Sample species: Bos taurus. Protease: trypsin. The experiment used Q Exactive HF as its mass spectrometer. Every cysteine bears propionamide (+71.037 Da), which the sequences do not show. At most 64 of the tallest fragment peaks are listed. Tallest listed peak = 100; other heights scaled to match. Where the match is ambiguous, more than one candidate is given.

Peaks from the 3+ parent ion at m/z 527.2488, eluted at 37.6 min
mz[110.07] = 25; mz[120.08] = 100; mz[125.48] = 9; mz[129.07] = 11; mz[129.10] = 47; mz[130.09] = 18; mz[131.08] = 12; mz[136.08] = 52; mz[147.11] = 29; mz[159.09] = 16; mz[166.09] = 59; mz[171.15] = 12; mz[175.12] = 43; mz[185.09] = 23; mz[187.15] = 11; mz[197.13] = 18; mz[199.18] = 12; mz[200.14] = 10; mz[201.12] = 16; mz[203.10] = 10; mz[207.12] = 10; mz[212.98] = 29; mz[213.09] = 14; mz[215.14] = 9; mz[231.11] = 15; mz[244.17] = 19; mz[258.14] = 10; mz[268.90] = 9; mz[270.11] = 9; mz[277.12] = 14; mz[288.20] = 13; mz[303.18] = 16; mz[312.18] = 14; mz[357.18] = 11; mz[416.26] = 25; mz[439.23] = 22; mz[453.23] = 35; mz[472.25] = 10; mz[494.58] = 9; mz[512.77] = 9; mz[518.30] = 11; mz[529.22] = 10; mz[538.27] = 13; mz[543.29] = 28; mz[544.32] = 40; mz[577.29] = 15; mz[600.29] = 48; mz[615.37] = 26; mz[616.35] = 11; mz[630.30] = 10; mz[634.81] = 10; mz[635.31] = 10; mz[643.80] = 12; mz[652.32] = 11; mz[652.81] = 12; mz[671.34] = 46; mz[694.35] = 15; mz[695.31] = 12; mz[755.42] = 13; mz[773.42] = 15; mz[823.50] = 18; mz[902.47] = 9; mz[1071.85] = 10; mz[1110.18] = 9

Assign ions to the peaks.
y(1) +F: 166.09
b(4): 472.25
b(5) +A: 543.29
b(6) +Q: 671.34
b(8) 2+ +PH: 453.23
b(10) 2+ +FM(ox): 600.29
b(11) 2+ +S: 643.80
y(2)-NH3: 277.12
int(PHFM(ox)): 529.22
imm. H: 110.07
imm. F: 120.08

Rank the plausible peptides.
RLDSAQPHFM(ox)SQF
Confidence: confident, 99%

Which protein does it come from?
Methionine aminopeptidase 1 (METAP1, A6QLA4), residues 374 to 386.

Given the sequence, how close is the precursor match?
Calculation gives m/z 527.2489, hence an error of -0.2 ppm.

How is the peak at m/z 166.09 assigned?
Ion: y(1). m/z: 166.09. Corresponds to the last residue (F), charge 1+.